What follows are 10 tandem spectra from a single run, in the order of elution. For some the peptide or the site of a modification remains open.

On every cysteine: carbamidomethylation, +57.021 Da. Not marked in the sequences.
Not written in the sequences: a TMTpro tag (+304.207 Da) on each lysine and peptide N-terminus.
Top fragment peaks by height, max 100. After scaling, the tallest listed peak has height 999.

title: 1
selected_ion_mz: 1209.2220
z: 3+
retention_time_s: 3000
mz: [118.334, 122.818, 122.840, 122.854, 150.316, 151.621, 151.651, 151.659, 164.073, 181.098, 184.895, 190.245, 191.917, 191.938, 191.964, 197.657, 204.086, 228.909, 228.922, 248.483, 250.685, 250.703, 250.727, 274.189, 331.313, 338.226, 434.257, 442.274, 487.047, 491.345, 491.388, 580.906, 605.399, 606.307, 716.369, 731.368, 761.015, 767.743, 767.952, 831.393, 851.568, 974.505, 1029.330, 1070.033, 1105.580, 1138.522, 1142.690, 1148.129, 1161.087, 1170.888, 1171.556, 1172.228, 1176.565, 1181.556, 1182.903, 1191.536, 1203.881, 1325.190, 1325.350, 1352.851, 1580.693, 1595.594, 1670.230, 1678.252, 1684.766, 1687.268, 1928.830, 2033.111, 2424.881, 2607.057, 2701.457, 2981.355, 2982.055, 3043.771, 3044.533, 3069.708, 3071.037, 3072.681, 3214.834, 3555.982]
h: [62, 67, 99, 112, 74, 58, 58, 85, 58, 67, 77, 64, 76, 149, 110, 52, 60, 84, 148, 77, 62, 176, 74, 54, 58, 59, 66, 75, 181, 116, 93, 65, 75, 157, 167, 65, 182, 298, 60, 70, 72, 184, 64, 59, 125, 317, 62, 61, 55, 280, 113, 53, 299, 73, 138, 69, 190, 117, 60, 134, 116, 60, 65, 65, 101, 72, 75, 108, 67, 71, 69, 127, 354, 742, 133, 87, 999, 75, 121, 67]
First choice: HSSDINHLVTQGRES(ph)PEGSYTDDANQEVR
Probability correct: 70%
Not ruled out: HSS(ph)DINHLVTQGRESPEGSYTDDANQEVR 5%; HSSDINHLVT(ph)QGRESPEGSYTDDANQEVR 5%; HS(ph)SDINHLVTQGRESPEGSYTDDANQEVR 5%
Protein's organism: Mus musculus
Peak assignments, assuming the first:
274.19,y2
716.37,y6
831.39,y7
1580.69,y14
442.27,b1
731.37,b4
2981.36,b24
974.51,b15-H3PO4++
1176.57,p-H3PO4+++

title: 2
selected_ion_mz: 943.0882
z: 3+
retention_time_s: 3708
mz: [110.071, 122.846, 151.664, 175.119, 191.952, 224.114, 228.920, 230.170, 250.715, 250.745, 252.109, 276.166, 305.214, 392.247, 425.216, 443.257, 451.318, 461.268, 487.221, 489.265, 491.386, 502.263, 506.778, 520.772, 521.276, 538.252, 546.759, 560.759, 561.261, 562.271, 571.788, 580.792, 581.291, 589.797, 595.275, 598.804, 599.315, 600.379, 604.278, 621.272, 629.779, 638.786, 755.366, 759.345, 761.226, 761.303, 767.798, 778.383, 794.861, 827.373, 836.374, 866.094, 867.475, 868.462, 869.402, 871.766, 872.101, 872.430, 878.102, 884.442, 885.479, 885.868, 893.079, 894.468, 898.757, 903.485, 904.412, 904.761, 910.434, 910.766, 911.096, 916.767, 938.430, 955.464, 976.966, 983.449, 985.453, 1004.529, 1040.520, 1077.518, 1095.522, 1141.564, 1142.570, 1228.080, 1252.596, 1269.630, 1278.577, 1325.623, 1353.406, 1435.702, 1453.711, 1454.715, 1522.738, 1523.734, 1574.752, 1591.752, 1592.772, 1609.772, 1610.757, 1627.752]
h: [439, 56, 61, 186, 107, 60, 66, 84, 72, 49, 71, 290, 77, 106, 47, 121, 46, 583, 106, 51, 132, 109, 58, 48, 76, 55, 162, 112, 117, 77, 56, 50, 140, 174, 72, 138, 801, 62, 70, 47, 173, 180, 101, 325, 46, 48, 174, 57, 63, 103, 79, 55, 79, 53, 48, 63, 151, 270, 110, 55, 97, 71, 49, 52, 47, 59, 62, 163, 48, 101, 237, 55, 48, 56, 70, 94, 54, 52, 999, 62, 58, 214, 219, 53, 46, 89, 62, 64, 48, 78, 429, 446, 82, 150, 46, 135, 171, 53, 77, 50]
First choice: SS(ph)PVNNHSS(ph)PSQTPALCPPETR
Probability correct: 90%
Not ruled out: SS(ph)PVNNHS(ph)SPSQTPALCPPETR 5%
PTMs: phosphorylation on S2 and phosphorylation on S9
Error: +2.0 ppm
Protein's organism: Mus musculus
Peak assignments, assuming the first:
175.12,y1
276.17,y2
502.26,y4
599.32,y5
759.35,y6
872.43,y7
1040.52,y9
1141.56,y10
1269.63,y11
1453.71,y13
392.25,b1
755.37,b4
869.40,b5
983.45,b6
560.76,b7++
604.28,b8++
1252.60,y11-NH3
1435.70,y13-H2O
1522.74,y14-H3PO4
1609.77,y15-H3PO4
461.27,b2-H3PO4
885.48,b6-H3PO4
595.28,b8-H2O++
638.79,b9-H3PO4++
794.86,b12-H3PO4++
955.46,a6
910.43,p-H3PO4+++
224.11,int NH-CO
252.11,int NH
425.22,int PVNN
562.27,int PVNNH
110.07,imm H
305.21,whole tag
561.26,b7++ 13C
910.77,p-H3PO4+++ 13C
911.10,p-H3PO4+++ 13C2
1142.57,y10 13C
1454.72,y13 13C
1523.73,y14-H3PO4 13C

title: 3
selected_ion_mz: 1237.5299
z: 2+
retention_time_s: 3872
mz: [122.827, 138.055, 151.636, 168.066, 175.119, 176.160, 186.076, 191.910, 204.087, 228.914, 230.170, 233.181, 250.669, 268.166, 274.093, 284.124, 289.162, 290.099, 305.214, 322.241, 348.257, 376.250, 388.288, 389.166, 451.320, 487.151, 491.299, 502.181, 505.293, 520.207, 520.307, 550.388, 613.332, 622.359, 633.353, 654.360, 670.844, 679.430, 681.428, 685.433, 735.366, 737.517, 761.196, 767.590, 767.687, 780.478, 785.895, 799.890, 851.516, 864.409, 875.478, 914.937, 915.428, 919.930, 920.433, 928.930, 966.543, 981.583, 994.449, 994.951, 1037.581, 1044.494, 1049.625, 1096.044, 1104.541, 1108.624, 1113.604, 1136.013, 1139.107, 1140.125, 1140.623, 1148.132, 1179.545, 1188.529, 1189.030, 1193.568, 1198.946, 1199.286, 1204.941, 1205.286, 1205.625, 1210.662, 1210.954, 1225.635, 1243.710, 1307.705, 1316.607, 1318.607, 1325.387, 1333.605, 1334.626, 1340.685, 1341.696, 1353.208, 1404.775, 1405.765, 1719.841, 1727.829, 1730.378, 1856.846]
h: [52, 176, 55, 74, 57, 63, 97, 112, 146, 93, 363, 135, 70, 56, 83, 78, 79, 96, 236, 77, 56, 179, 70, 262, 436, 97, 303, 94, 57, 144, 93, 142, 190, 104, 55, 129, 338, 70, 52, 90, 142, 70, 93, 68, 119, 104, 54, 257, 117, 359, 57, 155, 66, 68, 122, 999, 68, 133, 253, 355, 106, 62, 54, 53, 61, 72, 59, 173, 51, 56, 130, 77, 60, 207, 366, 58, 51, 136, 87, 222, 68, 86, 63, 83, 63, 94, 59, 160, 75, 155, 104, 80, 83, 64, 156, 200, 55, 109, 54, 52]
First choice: KEDEDDEEEEMVS(ph)DS
Probability correct: 95%
Not ruled out: none close
PTMs: phosphorylation on S13
Error: +9.2 ppm
Protein's organism: Mus musculus
Peak assignments:
487.15,y4
737.52,b1
981.58,b3
1340.69,b6
735.37,b7++
799.89,b8++
1727.83,b9
864.41,b9++
1856.85,b10
928.93,b10++
994.45,b11++
290.10,y3-H3PO4
389.17,y4-H3PO4
520.21,y5-H3PO4
919.93,b10-H2O++
1136.01,b14-H3PO4++
1188.53,p-H3PO4++
305.21,whole tag
920.43,b10-H2O++ 13C
994.95,b11++ 13C
1189.03,p-H3PO4++ 13C
1341.70,b6 13C

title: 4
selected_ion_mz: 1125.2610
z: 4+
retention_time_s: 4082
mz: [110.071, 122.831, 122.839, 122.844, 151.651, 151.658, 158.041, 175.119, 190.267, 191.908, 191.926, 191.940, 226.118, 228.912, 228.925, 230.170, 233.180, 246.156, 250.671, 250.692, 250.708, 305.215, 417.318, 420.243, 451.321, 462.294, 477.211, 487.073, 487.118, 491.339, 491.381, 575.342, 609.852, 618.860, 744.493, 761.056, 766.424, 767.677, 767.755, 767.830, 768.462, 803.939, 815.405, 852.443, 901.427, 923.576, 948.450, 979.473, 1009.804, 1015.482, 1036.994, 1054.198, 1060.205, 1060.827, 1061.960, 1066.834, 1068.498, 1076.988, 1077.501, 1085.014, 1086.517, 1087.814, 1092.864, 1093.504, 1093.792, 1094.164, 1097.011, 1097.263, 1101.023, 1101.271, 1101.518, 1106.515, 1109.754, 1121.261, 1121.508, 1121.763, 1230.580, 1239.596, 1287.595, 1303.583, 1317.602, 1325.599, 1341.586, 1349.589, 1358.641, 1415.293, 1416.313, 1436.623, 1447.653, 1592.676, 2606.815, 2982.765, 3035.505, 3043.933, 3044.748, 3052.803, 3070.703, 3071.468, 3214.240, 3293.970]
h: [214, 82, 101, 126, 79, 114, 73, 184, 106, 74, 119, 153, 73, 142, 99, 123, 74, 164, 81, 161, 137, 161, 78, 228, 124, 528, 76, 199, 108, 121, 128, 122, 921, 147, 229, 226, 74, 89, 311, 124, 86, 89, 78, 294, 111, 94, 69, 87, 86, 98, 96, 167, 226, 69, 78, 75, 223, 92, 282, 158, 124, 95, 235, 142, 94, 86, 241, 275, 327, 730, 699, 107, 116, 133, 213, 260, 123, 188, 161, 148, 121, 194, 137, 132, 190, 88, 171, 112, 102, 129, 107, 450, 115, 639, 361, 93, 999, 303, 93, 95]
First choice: DAKPES(ph)PSEGNGVNSSENQNQEHAGPVEEAAGAM(ox)EAR
Probability correct: 80%
Not ruled out: none close
Peak assignments:
175.12,y1
246.16,y2
1303.58,y13
1349.59,y26++
420.24,b1
923.58,b3
462.29,b3++
575.34,b5++
815.41,b9++
1239.60,y13-CH4SO
1317.60,y26-CH4SO++
609.85,b6-H3PO4++
766.42,b9-H3PO4++
110.07,imm H
305.22,whole tag

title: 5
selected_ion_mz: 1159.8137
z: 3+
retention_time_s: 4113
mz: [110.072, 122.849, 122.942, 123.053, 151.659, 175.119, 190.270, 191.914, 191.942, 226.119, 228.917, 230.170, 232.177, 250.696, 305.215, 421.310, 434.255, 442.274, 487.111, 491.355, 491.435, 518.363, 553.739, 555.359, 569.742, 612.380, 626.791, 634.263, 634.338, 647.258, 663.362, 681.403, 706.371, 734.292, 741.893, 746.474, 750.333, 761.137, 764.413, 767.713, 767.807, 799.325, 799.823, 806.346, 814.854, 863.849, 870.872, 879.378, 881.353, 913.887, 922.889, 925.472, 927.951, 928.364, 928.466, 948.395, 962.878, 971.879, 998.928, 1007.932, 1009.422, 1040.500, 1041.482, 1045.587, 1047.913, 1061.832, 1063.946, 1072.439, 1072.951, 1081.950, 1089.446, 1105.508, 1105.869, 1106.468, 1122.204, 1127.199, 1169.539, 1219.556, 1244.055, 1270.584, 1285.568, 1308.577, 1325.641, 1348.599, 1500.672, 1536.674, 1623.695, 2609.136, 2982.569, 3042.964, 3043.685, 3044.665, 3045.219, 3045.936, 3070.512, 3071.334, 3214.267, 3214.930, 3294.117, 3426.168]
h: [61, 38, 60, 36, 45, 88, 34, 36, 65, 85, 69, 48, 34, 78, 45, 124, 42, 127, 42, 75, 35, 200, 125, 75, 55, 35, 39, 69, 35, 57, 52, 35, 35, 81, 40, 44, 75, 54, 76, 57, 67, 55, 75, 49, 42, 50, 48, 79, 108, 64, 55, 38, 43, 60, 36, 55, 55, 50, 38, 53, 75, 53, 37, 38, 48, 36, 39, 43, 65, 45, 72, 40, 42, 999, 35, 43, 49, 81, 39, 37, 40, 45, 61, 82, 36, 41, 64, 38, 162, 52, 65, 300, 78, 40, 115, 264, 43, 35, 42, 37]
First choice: HLGS(ph)EDDETNDEESSTEIPQFSSCSHR
Probability correct: 99%
Not ruled out: none close
PTMs: phosphorylation on S4
Error: -2.3 ppm
Protein's organism: Mus musculus
Peak assignments:
175.12,y1
442.27,b1
555.36,b2
612.38,b3
569.74,b7++
634.26,b8++
799.33,b11++
863.85,b12++
928.36,b13++
971.88,b14++
681.40,b4-H3PO4
925.47,b6-H3PO4
1040.50,b7-H3PO4
1169.54,b8-H3PO4
1270.58,b9-H3PO4
750.33,b11-H3PO4++
814.85,b12-H3PO4++
879.38,b13-H3PO4++
922.89,b14-H3PO4++
962.88,b14-H2O++
110.07,imm H
305.22,whole tag
799.82,b11++ 13C

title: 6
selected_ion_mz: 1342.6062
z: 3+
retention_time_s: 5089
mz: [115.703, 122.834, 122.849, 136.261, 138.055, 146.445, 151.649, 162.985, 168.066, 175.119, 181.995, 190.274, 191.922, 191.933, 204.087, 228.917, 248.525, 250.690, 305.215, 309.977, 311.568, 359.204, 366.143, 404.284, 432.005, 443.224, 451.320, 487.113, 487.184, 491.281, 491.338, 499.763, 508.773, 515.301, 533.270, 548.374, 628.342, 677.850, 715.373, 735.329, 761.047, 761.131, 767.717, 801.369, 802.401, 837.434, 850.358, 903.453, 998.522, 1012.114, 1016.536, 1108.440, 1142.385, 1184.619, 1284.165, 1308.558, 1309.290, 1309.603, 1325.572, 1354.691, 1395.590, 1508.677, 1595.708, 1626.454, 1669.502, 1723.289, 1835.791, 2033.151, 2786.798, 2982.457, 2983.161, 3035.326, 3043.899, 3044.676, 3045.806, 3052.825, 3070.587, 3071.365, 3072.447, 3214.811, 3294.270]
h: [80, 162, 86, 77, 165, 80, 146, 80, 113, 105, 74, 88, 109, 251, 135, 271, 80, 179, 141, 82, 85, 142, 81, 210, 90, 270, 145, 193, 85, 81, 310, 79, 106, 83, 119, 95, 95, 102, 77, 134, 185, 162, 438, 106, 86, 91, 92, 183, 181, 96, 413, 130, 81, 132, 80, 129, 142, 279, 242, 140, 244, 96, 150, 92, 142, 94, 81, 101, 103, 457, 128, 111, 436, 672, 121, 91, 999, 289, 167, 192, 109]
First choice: GEHSSTLPAST(ph)PSYTSGTSPTSLSSLEEDSDSSPSR
Probability correct: 60%
Not ruled out: GEHSSTLPAS(ph)TPSYTSGTSPTSLSSLEEDSDSSPSR 25%; GEHSSTLPASTPSYTSGTS(ph)PTSLSSLEEDSDSSPSR 5%
Protein's organism: Mus musculus
Peak assignments, assuming the first:
175.12,y1
359.20,y3
533.27,y5
735.33,y7
850.36,y8
1108.44,y10
1308.56,y12
1395.59,y13
1508.68,y14
1595.71,y15
491.28,b2
628.34,b3
715.37,b4
802.40,b5
903.45,b6
1016.54,b7
508.77,b7++
1184.62,b9
443.22,b6-H2O++
998.52,b7-H2O
499.76,b7-H2O++
1354.69,b11-H3PO4
677.85,b11-H3PO4++
305.22,whole tag

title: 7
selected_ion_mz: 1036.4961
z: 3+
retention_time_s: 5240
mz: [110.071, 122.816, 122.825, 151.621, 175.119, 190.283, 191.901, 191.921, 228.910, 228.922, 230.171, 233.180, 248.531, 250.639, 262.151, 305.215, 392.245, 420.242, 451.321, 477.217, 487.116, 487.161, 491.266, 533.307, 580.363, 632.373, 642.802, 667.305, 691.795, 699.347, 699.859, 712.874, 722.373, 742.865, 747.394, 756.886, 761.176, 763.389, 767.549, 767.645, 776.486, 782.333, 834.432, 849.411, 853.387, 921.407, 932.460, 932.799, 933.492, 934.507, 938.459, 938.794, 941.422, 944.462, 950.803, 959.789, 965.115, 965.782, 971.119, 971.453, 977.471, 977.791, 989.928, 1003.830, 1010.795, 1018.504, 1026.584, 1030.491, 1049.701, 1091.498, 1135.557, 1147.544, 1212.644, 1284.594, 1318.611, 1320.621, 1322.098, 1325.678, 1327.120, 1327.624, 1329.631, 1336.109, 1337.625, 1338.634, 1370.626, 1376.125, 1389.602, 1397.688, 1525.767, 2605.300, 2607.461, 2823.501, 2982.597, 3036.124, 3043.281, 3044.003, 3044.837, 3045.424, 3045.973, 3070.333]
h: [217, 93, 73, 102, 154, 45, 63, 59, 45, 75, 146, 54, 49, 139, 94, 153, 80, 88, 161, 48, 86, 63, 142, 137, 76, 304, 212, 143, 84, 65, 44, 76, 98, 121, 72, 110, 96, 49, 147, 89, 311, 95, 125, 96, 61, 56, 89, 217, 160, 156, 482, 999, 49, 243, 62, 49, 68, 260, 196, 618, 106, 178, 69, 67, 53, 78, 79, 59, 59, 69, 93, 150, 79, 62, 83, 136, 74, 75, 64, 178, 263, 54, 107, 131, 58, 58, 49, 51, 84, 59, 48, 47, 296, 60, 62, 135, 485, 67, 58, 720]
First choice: DIAS(ph)ETDEHLSPTDGESYPVEK
Probability correct: 80%
Not ruled out: DIASET(ph)DEHLSPTDGESYPVEK 15%
Protein's organism: Mus musculus
Peak assignments, assuming the first:
451.32,y1
580.36,y2
776.49,y4
1026.58,y6
1212.64,y8
1525.77,y11
763.39,y11++
420.24,b1
691.80,b9++
1336.11,y21-NH3++
1018.50,b7-H3PO4
1147.54,b8-H3PO4
1284.59,b9-H3PO4
642.80,b9-H3PO4++
1397.69,b10-H3PO4
699.35,b10-H3PO4++
742.87,b11-H3PO4++
392.25,a1
1003.83,p-H3PO4+++
1030.49,p-H2O+++
110.07,imm H
305.22,whole tag

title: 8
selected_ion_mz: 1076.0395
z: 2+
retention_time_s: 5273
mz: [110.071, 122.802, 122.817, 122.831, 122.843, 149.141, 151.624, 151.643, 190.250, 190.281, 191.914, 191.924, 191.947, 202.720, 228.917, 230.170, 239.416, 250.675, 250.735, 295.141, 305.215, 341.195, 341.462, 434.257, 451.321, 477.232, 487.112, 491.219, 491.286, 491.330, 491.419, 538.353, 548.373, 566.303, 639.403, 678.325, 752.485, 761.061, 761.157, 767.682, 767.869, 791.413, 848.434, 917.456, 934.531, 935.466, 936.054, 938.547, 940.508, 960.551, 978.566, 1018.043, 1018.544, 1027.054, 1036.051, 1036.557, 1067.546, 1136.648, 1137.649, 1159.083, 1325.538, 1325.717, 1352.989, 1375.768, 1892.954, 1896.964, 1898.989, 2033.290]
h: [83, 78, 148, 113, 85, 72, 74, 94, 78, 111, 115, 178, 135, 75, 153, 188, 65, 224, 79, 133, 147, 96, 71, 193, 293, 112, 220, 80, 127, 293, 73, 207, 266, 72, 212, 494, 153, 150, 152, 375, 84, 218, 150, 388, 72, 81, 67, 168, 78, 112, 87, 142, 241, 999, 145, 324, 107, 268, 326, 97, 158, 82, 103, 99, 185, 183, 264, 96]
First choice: EEDLGS(ph)PTGELTSK
Probability correct: 95%
Not ruled out: none close
PTMs: phosphorylation on S6
Error: +0.2 ppm
Protein's organism: Mus musculus
Peak assignments:
451.32,y1
538.35,y2
639.40,y3
752.49,y4
938.55,y6
1136.65,y8
434.26,b1
678.33,b3
791.41,b4
848.43,b5
1375.77,y11-H3PO4
917.46,b6-H3PO4
1027.05,p-H3PO4++
305.22,whole tag
1137.65,y8 13C

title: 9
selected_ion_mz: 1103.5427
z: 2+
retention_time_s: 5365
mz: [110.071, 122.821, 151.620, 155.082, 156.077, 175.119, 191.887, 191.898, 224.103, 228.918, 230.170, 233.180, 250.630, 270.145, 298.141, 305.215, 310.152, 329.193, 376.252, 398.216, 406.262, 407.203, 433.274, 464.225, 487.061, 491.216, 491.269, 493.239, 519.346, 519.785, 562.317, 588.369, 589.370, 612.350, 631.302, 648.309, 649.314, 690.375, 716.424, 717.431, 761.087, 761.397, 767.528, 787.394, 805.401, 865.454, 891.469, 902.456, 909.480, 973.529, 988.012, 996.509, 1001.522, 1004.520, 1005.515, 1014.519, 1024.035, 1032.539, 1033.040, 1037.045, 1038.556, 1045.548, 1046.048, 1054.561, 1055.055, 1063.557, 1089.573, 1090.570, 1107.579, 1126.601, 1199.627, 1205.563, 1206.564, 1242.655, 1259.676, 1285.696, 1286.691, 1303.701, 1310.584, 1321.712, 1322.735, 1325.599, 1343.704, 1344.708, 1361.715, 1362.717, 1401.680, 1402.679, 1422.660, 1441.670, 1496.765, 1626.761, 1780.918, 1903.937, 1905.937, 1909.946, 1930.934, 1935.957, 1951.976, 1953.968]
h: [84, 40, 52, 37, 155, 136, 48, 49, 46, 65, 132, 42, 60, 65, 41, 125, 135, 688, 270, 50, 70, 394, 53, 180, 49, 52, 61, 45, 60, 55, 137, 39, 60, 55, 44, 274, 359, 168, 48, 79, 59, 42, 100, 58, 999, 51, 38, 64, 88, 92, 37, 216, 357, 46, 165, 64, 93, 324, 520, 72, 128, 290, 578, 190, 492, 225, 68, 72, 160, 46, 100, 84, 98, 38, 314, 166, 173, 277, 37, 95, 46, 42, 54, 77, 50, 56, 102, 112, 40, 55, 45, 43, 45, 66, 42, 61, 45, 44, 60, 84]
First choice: AGEQDPVPTPAELTS(ph)PGR
Probability correct: 98%
Not ruled out: none close
PTMs: phosphorylation on S15
Error: +3.1 ppm
Protein's organism: Mus musculus
Peak assignments:
175.12,y1
329.19,y3
1205.56,y11
1401.68,y13
376.25,b1
433.27,b2
562.32,b3
690.38,b4
805.40,b5
902.46,b6
1001.52,b7
1199.63,b9
1496.77,b12
398.22,y4-H3PO4
612.35,y6-H3PO4
909.48,y9-H3PO4
1107.58,y11-H3PO4
1303.70,y13-H3PO4
1626.76,y15-H2O
787.39,b5-H2O
973.53,a7
1054.56,p-H3PO4++
270.15,int TPA
298.14,int PAE
305.22,whole tag
1206.56,y11 13C
1402.68,y13 13C

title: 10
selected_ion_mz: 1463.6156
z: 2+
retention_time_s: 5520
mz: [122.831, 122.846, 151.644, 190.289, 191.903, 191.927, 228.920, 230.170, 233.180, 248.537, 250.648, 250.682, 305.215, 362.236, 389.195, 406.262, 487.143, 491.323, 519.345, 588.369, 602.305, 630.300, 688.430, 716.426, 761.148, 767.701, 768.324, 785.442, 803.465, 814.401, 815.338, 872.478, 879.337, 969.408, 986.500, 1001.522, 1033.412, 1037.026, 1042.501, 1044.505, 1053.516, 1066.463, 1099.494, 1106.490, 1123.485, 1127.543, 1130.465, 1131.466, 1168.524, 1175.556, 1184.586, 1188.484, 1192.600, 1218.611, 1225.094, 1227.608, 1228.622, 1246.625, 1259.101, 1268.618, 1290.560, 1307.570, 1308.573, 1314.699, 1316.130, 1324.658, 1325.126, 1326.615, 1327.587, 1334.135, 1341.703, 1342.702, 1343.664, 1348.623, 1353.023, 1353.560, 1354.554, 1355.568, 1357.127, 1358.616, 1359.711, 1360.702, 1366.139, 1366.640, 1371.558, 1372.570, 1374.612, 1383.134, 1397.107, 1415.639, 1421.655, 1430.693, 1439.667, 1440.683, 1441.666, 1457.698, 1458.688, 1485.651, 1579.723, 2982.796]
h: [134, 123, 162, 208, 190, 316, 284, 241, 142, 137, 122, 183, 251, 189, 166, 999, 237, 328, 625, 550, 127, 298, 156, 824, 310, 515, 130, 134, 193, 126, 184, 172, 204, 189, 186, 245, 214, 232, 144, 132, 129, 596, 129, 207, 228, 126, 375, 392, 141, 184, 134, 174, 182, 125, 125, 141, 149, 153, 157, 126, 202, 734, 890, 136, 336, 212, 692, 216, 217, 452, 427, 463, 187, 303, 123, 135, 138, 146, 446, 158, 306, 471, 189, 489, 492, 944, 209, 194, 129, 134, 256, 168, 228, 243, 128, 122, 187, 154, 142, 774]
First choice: TLS(ph)QSSES(ph)GTLPSGPPGHTM(ox)EVSC
Probability correct: 30%
Not ruled out: TLS(ph)QSS(ph)ESGTLPSGPPGHTM(ox)EVSC 30%; TLS(ph)QSSESGT(ph)LPSGPPGHTM(ox)EVSC 25%
Protein's organism: Mus musculus
Peak assignments, assuming the first:
879.34,y7
1033.41,y9
1130.47,y10
1371.56,y13
406.26,b1
519.35,b2
814.40,b4
1374.61,b23++
815.34,y7-CH4SO
969.41,y9-CH4SO
1066.46,y10-CH4SO
1123.49,y11-CH4SO
1307.57,y13-CH4SO
1353.56,y13-H2O
588.37,b3-H3PO4
716.43,b4-H3PO4
803.47,b5-H3PO4
1099.49,b7-H2O
1457.70,b11-H3PO4
305.22,whole tag
1131.47,y10 13C
1308.57,y13-CH4SO 13C
1354.55,y13-H2O 13C
1355.57,y13-H2O 13C2

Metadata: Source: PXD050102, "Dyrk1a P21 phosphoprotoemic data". Sample: Mus musculus. Sample details: material: whole brain; time: postnatal day 21; extract: phosphopeptide immunoaffinity enrichment. The proteins underwent trypsin digestion. Setup: Orbitrap Fusion, HCD.